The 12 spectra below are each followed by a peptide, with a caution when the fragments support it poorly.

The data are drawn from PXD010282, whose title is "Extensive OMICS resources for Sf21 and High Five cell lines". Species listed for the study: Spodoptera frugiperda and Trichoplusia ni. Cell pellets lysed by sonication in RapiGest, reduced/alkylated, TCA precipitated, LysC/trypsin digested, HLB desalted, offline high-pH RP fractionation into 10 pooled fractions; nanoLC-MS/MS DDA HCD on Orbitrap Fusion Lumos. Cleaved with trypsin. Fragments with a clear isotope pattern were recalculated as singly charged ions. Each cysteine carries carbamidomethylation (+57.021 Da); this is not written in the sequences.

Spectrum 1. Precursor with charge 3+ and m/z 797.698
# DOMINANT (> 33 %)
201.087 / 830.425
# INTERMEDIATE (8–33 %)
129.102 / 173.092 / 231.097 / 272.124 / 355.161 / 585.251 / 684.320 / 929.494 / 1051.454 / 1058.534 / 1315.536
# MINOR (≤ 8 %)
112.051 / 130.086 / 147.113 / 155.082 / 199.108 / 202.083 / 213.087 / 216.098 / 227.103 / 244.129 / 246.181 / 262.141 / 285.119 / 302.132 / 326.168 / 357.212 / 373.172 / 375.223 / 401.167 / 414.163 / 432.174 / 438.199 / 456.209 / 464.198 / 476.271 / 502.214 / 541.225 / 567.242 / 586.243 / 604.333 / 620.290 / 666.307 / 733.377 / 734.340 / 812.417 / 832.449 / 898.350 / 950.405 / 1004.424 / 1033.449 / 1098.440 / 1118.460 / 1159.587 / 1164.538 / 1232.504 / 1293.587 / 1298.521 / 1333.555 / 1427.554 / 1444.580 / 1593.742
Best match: AEAETGKDSDNNTEVPEQTEVK
Probability correct: 0.99
Mods: none; Protein's organism: Spodoptera frugiperda
Ions assigned: 830.425 -> y7; 201.087 -> b2; 173.092 -> a2; 929.494 -> y8; 272.124 -> b3; 355.161 -> int(PEQ); 231.097 -> int(ET); 1315.536 -> b13-H2O; 684.320 -> int(PEQTEV); 585.251 -> int(PEQTE); 1058.534 -> y9; 129.102 -> y1-H2O; 147.113 -> y1; 227.103 -> int(PE); 604.333 -> y5; 246.181 -> y2; 1232.504 -> b12; 476.271 -> y4; 1118.460 -> b11; 1333.555 -> b13; 213.087 -> int(ET-H2O); 1004.424 -> b10; 302.132 -> int(AET); 401.167 -> b4; 733.377 -> y6; 502.214 -> b5; 199.108 -> int(PE-CO); 1159.587 -> y10; 456.209 -> int(PEQT); 130.086 -> y1-NH3; 373.172 -> a4; 244.129 -> a3; 375.223 -> y3; 812.417 -> y7-H2O; 357.212 -> y3-H2O; 541.225 -> b6-H2O; 1444.580 -> b14-H2O; 216.098 -> int(NT)

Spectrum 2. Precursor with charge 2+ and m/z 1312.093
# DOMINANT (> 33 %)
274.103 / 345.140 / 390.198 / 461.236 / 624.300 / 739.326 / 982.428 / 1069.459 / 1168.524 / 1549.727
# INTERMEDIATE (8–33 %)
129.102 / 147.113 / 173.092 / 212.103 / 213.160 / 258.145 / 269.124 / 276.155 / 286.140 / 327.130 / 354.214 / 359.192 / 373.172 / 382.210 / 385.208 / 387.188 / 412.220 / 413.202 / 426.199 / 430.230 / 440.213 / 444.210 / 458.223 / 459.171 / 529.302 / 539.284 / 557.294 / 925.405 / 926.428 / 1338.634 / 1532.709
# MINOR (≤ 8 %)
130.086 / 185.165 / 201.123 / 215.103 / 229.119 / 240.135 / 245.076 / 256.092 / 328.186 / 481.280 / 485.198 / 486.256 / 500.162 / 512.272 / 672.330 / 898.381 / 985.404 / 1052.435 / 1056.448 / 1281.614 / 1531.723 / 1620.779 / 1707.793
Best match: ATGDIVDEDSAPNGIVSGWDYANEK
Probability correct: 0.99
Mods: none
Ions assigned: 1549.727 -> y14; 1069.459 -> y9; 345.140 -> b4; 624.300 -> y5; 1168.524 -> y10; 739.326 -> y6; 982.428 -> y8; 274.103 -> int(TGD); 461.236 -> y4; 390.198 -> y3; 430.230 -> a5; 458.223 -> b5; 1338.634 -> y12; 173.092 -> b2; 1532.709 -> y14-NH3; 286.140 -> int(GDI); 373.172 -> y3-NH3; 440.213 -> b5-H2O; 387.188 -> int(TGDI); 258.145 -> y2-H2O; 327.130 -> b4-H2O; 212.103 -> b3-H2O; 444.210 -> y4-NH3; 539.284 -> b6-H2O; 382.210 -> int(PNGI); 925.405 -> y7; 557.294 -> b6; 269.124 -> int(PNG); 276.155 -> y2; 385.208 -> int(GDIV); 147.113 -> y1; 129.102 -> y1-H2O; 213.160 -> int(IV); 529.302 -> a6; 459.171 -> int(VDED); 481.280 -> int(PNGIV); 245.076 -> int(DE); 985.404 -> b10-H2O; 1707.793 -> y16; 1281.614 -> y11; 201.123 -> int(DI-CO); 328.186 -> int(DIV); 215.103 -> int(VD); 1052.435 -> y9-NH3; 1620.779 -> y15; 130.086 -> y1-NH3; 1056.448 -> b11-H2O; 1531.723 -> y14-H2O; 256.092 -> int(TGD-H2O); 185.165 -> int(IV-CO); 898.381 -> b9-H2O; 229.119 -> int(DI)

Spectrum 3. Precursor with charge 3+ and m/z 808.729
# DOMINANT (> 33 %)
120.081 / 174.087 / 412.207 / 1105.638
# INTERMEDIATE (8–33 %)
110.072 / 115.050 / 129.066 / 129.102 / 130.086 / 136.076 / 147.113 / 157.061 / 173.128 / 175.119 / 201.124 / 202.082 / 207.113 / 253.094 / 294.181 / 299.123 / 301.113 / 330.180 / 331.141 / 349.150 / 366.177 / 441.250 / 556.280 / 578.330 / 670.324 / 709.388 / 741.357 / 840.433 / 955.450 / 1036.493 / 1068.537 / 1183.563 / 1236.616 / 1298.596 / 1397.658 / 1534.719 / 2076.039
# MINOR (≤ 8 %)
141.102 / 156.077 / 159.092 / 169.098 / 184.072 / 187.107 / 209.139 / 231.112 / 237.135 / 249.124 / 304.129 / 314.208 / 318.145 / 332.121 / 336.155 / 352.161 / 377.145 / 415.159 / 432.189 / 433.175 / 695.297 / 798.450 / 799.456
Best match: NSFTVLLDHVDDLDVANDFFK
Probability correct: 0.99
Mods: none
Ions assigned: 120.081 -> immonium F; 412.207 -> y7-NH3^2; 174.087 -> a2; 202.082 -> b2; 1298.596 -> y11; 147.113 -> y1; 294.181 -> y2; 741.357 -> y6; 110.072 -> immonium H; 129.102 -> y1-H2O; 349.150 -> b3; 441.250 -> y3; 130.086 -> y1-NH3; 201.124 -> int(TV); 1534.719 -> y13; 955.450 -> y8; 331.141 -> b3-H2O; 1397.658 -> y12; 670.324 -> y5; 173.128 -> int(TV-CO); 556.280 -> y4; 840.433 -> y7; 253.094 -> int(DH); 1183.563 -> y10; 301.113 -> int(AND); 2076.039 -> y18; 1068.537 -> y9; 366.177 -> int(LDH); 332.121 -> b3-NH3; 432.189 -> b4-H2O; 249.124 -> int(FT); 318.145 -> int(SFT-H2O); 352.161 -> int(DHV); 184.072 -> b2-H2O; 237.135 -> int(HV); 231.112 -> int(FT-H2O); 336.155 -> int(SFT); 209.139 -> int(HV-CO); 314.208 -> int(TVL); 377.145 -> int(NDF); 433.175 -> b4-NH3

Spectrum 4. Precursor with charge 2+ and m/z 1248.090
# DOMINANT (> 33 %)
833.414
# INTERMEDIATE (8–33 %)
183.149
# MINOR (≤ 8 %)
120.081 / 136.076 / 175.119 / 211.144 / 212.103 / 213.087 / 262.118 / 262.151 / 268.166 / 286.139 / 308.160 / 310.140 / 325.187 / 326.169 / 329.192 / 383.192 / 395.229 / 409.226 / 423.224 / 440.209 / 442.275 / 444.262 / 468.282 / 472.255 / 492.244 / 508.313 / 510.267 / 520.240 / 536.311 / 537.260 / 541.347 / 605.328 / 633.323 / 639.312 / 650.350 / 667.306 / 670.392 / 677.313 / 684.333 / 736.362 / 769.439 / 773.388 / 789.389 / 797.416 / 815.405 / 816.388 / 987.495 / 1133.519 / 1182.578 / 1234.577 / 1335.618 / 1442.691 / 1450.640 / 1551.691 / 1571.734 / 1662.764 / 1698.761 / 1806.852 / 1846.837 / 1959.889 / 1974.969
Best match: LPDPINFFTDTTANDPPETFSR
Probability correct: 0.99
Mods: none
Ions assigned: 833.414 -> y7; 183.149 -> a2; 213.087 -> int(PD); 423.224 -> b4; 325.187 -> int(PIN); 211.144 -> b2; 816.388 -> y7-NH3; 326.169 -> b3; 1551.691 -> y14; 510.267 -> y4; 1698.761 -> y15; 508.313 -> a5; 310.140 -> int(PDP); 472.255 -> int(PINF); 1335.618 -> y12; 175.119 -> y1; 736.362 -> y6; 395.229 -> a4; 120.081 -> immonium F; 815.405 -> y7-H2O; 684.333 -> int(PDPINF); 633.323 -> b6-NH3; 650.350 -> b6; 1133.519 -> y10; 536.311 -> b5; 308.160 -> b3-H2O; 1234.577 -> y11; 262.118 -> int(NF); 639.312 -> y5; 262.151 -> y2; 797.416 -> b7; 1450.640 -> y13; 1662.764 -> b15

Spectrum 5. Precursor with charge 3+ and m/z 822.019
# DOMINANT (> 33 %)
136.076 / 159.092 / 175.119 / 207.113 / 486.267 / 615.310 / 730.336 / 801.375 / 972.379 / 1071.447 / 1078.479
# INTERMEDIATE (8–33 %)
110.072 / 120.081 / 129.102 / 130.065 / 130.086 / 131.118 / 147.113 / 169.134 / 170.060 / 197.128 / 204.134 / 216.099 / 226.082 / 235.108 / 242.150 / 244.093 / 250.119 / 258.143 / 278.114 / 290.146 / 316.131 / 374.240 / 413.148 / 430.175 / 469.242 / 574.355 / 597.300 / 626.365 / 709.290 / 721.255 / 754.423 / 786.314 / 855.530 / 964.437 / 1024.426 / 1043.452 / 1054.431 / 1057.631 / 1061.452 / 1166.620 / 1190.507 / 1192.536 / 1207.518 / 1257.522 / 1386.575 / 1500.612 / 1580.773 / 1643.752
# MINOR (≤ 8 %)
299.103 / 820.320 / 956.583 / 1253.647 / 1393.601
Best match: SFQDNGHGEVWENYADEPVDR
Probability correct: 0.99
Mods: none; Protein's organism: Spodoptera frugiperda
Ions assigned: 486.267 -> y4; 207.113 -> a2; 801.375 -> y7; 615.310 -> y5; 159.092 -> immonium W; 175.119 -> y1; 730.336 -> y6; 136.076 -> immonium Y; 1071.447 -> b10; 972.379 -> b9; 1078.479 -> y9; 964.437 -> y8; 120.081 -> immonium F; 597.300 -> y5-H2O; 235.108 -> b2; 250.119 -> int(NY-CO); 1257.522 -> b11; 469.242 -> y4-NH3; 244.093 -> int(QD); 316.131 -> int(WE); 110.072 -> immonium H; 1207.518 -> y10; 216.099 -> int(QD-CO); 1386.575 -> b12; 1061.452 -> y9-NH3; 1054.431 -> b10-NH3; 169.134 -> int(PV-CO); 786.314 -> b7; 1043.452 -> a10; 430.175 -> int(WEN); 278.114 -> int(NY); 197.128 -> int(PV); 290.146 -> y2; 1500.612 -> b13; 1393.601 -> y11

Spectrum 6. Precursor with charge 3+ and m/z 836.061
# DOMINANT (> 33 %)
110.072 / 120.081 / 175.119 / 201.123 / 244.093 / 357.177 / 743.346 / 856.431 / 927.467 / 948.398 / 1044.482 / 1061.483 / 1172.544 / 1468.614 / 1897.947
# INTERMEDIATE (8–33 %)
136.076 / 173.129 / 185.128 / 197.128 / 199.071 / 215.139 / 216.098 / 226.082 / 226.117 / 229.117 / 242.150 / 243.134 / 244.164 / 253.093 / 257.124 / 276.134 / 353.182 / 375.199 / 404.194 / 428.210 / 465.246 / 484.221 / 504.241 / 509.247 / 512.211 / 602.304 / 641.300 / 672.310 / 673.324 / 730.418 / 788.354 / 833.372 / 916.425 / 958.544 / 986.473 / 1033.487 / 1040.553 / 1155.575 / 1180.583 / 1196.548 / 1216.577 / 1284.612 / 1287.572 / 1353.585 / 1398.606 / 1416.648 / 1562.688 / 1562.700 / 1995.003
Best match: NELAFQQLFQDGAGAGAFHEAER
Probability correct: 0.99
Mods: none
Ions assigned: 244.093 -> b2; 120.081 -> immonium F; 357.177 -> b3; 1172.544 -> y12; 110.072 -> immonium H; 1044.482 -> y10; 175.119 -> y1; 216.098 -> a2; 1287.572 -> y13; 916.425 -> y8; 641.300 -> y5; 276.134 -> int(FQ); 1562.700 -> y15; 1398.606 -> y14-NH3; 428.210 -> b4; 226.082 -> b2-H2O; 242.150 -> int(QL); 504.241 -> y4; 375.199 -> y3; 215.139 -> int(EL-CO); 404.194 -> int(FQQ); 257.124 -> int(QQ); 185.128 -> int(LA); 243.134 -> int(EL)

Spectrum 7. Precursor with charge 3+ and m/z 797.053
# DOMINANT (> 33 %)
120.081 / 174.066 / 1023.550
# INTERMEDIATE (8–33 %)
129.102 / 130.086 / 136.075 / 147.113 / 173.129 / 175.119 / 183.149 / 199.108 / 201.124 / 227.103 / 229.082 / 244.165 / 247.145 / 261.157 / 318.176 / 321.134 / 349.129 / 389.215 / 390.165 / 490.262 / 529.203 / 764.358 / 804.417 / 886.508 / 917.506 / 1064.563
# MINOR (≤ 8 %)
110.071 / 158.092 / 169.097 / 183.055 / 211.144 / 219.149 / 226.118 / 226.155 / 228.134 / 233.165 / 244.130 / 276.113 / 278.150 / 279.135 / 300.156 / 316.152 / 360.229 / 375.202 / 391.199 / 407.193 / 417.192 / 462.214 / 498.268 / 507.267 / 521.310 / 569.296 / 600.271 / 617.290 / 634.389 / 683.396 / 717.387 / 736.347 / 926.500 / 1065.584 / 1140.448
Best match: VFIM[Oxidation]DNCEDLIPEYLNFIK
Probability correct: 0.99
Mods: oxidation on M4
Ions assigned: 1023.550 -> y8; 120.081 -> immonium F; 129.102 -> y1-H2O; 147.113 -> y1; 136.075 -> immonium Y; 390.165 -> int(PEY); 130.086 -> y1-NH3; 261.157 -> y4^2; 247.145 -> b2; 764.358 -> int(PEYLNF); 521.310 -> y4; 375.202 -> int(LNF); 617.290 -> int(PEYLN); 360.229 -> b3; 219.149 -> a2; 926.500 -> y7; 1140.448 -> b9; 391.199 -> int(YLN); 634.389 -> y5; 736.347 -> b6; 507.267 -> b4

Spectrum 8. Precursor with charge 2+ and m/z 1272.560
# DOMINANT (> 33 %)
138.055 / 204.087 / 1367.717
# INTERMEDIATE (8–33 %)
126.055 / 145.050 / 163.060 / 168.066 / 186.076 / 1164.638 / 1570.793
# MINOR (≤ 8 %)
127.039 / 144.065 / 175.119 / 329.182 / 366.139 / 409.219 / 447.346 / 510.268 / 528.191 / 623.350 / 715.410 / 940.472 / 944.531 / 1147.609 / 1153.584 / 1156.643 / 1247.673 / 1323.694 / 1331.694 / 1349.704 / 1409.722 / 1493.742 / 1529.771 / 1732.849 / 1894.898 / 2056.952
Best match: IEDAGDGSDGGGAGGGGGAGGGAEGAGELLR
Probability correct: 0.60
Close rivals: another sequence or form (0.40)
Ions assigned: 175.119 -> y1; 715.410 -> y7

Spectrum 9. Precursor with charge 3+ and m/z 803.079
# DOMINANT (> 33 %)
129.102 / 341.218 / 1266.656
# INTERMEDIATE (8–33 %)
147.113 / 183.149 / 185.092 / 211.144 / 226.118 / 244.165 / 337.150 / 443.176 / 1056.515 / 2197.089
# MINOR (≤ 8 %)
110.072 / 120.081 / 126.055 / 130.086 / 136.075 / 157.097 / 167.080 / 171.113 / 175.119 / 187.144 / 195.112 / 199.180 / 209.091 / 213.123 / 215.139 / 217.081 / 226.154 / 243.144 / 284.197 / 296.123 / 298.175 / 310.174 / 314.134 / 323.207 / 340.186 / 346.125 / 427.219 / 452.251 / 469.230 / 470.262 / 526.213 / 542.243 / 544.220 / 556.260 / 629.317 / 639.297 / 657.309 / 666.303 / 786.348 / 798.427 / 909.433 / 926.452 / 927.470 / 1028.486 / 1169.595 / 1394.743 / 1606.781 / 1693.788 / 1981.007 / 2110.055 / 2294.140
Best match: LPSEETLENKPIEENTIEPPK
Probability correct: 0.99
Mods: none; Protein's organism: Spodoptera frugiperda
Ions assigned: 341.218 -> y3; 1266.656 -> y11; 129.102 -> y1-H2O; 244.165 -> y2; 183.149 -> a2; 211.144 -> b2; 1056.515 -> y9; 443.176 -> int(PSEE); 147.113 -> y1; 2197.089 -> y19; 185.092 -> int(PS); 927.470 -> y8; 452.251 -> y4-H2O; 157.097 -> int(PS-CO); 314.134 -> int(PSE); 2294.140 -> y20; 226.154 -> y2-H2O; 1169.595 -> y10; 639.297 -> b6-H2O; 296.123 -> int(PSE-H2O); 657.309 -> b6; 470.262 -> y4; 323.207 -> y3-H2O; 243.144 -> int(NK); 215.139 -> int(TL); 217.081 -> int(SE); 798.427 -> y7; 544.220 -> int(PSEET); 130.086 -> y1-NH3; 340.186 -> int(PIE); 1394.743 -> y12; 556.260 -> b5; 2110.055 -> y18; 171.113 -> y3^2; 1981.007 -> y17; 298.175 -> b3; 469.230 -> int(PIEE); 187.144 -> int(TL-CO); 346.125 -> int(SEE); 427.219 -> b4; 629.317 -> a6; 195.112 -> int(PP); 167.080 -> int(PS-H2O)

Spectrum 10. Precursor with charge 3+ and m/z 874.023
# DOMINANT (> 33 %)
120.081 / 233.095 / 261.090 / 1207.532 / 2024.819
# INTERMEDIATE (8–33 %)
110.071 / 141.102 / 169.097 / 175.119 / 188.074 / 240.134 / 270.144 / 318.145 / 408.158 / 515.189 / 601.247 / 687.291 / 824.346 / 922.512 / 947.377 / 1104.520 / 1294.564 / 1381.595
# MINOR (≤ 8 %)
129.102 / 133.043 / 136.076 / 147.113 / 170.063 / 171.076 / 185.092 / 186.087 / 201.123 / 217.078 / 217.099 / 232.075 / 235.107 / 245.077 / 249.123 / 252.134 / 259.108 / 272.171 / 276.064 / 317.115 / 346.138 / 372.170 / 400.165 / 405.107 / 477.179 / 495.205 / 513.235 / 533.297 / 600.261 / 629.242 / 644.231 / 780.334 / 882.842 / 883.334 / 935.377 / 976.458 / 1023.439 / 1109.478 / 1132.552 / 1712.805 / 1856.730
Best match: MEFSTPAACDESSPSAQHSSHDEL
Probability correct: 0.99
Mods: only the fixed ones; Protein's organism: Spodoptera frugiperda
Ions assigned: 261.090 -> b2; 233.095 -> a2; 1207.532 -> y11; 120.081 -> immonium F; 2024.819 -> y19; 824.346 -> y7; 169.097 -> int(PA); 515.189 -> int(PAACD); 408.158 -> b3; 240.134 -> int(PAA); 1294.564 -> y12; 687.291 -> y6; 1381.595 -> y13; 141.102 -> int(PA-CO); 270.144 -> int(TPA); 110.071 -> immonium H; 1856.730 -> y17; 400.165 -> int(PAAC); 477.179 -> b4-H2O; 245.077 -> int(DE); 405.107 -> int(CDE); 252.134 -> int(TPA-H2O); 644.231 -> int(PAACDE); 276.064 -> int(CD); 935.377 -> y8-NH3; 600.261 -> y5; 235.107 -> int(FS); 1023.439 -> y9; 232.075 -> int(AC); 185.092 -> int(SP); 133.043 -> immonium C(cam)

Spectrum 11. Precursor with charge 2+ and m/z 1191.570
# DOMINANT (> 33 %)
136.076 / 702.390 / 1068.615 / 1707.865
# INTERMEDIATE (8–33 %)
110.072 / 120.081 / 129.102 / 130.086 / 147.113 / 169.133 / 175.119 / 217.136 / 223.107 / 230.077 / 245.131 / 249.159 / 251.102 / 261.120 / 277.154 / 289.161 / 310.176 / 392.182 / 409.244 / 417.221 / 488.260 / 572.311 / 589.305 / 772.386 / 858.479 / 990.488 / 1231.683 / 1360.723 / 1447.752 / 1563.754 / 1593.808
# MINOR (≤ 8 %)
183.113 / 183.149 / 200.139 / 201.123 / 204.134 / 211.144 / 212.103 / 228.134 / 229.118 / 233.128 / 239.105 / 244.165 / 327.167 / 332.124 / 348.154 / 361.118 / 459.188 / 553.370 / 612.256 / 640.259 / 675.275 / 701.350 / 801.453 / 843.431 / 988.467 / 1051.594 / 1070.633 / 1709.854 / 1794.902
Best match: IMNDNSPYSEYPLGVLTAQNR
Probability correct: 0.99
Mods: none
Ions assigned: 1068.615 -> y10; 136.076 -> immonium Y; 1707.865 -> y15; 702.390 -> y6; 1231.683 -> y11; 1447.752 -> y13; 175.119 -> y1; 858.479 -> y8; 589.305 -> y5; 251.102 -> int(YS); 1360.723 -> y12; 488.260 -> y4; 417.221 -> y3; 217.136 -> a2; 223.107 -> int(YS-CO); 230.077 -> int(ND); 1593.808 -> y14-NH3; 245.131 -> b2; 289.161 -> y2; 1051.594 -> y10-NH3; 1794.902 -> y16; 183.149 -> int(PL-CO); 640.259 -> int(PYSEY); 211.144 -> int(PL); 801.453 -> y7; 348.154 -> int(SPY); 361.118 -> int(MND); 675.275 -> b6

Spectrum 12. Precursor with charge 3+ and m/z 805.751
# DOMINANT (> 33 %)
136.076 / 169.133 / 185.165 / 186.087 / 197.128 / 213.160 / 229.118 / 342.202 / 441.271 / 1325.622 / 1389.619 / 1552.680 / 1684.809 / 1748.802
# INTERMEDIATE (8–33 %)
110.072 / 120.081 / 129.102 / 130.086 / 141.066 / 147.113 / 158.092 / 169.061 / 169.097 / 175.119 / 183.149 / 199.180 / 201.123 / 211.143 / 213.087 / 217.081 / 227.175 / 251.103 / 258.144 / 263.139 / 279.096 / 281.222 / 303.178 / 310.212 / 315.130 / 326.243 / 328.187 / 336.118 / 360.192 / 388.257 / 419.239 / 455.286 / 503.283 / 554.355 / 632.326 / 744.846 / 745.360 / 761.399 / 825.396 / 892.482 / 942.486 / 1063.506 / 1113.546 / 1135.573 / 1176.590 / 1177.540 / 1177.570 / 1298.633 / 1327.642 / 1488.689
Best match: VLLDILPVYPDSHQFVM[Oxidation]EQR
Probability correct: 0.99
Mods: oxidation on M17; Protein's organism: Spodoptera frugiperda
Ions assigned: 1389.619 -> y11; 1325.622 -> y11-CH4SO; 185.165 -> a2; 213.160 -> b2; 342.202 -> int(LLD); 1748.802 -> y14; 441.271 -> b4; 1552.680 -> y12; 136.076 -> immonium Y; 1684.809 -> y14-CH4SO; 158.092 -> y1-NH3; 120.081 -> immonium F; 175.119 -> y1; 360.192 -> int(PVY); 303.178 -> y2; 455.286 -> int(LLDI); 1113.546 -> y9-CH4SO; 554.355 -> b5; 326.243 -> b3; 761.399 -> y6-CH4SO; 1488.689 -> y12-CH4SO; 110.072 -> immonium H; 310.212 -> int(LPV); 825.396 -> y6; 1177.540 -> y9